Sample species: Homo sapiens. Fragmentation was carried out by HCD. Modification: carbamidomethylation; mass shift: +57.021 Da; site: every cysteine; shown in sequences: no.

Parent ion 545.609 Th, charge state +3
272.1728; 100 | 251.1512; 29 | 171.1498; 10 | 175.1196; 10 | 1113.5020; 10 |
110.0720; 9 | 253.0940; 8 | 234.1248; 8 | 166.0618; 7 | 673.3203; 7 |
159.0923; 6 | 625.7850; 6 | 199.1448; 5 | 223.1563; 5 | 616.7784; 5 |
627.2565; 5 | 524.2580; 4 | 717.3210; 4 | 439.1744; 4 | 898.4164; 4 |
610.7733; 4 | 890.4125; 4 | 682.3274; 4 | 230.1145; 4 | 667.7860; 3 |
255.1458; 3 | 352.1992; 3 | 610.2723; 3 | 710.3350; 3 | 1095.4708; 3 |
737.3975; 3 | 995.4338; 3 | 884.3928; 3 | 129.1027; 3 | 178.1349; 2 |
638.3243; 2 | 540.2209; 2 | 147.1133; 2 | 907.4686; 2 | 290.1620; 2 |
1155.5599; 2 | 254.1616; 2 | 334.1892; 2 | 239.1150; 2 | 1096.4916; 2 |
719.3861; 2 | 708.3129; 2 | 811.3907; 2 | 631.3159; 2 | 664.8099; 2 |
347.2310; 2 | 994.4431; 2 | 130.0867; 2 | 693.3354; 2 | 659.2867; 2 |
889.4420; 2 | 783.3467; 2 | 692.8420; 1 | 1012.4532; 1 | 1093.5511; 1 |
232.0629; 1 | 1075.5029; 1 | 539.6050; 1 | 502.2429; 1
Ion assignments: 110.0720 imm H; 159.0923 imm W; 175.1196 y1; 223.1563 a2; 230.1145 internal TQ; 239.1150 internal HT; 251.1512 b2; 253.0940 internal HD; 254.1616 y2-H2O; 255.1458 y2-NH3; 272.1728 y2; 334.1892 b3-H2O; 352.1992 b3; 439.1744 internal WHD; 524.2580 y4; 539.6050 precursor-H2O^3+; 540.2209 internal TWHD; 638.3243 b6; 673.3203 b12-H2O^2+; 682.3274 b12^2+; 692.8420 y12^2+; 710.3350 y5; 719.3861 b7-H2O; 737.3975 b7; 811.3907 y6; 898.4164 y7; 907.4686 b9-H2O; 1093.5511 b10-H2O; 1155.5599 y10
Ranking:
1. LHTQTGVSTWHDPR: 99%
Modifications: none; Calculated mass: 1633.7961 Da; Intensity explained: 66%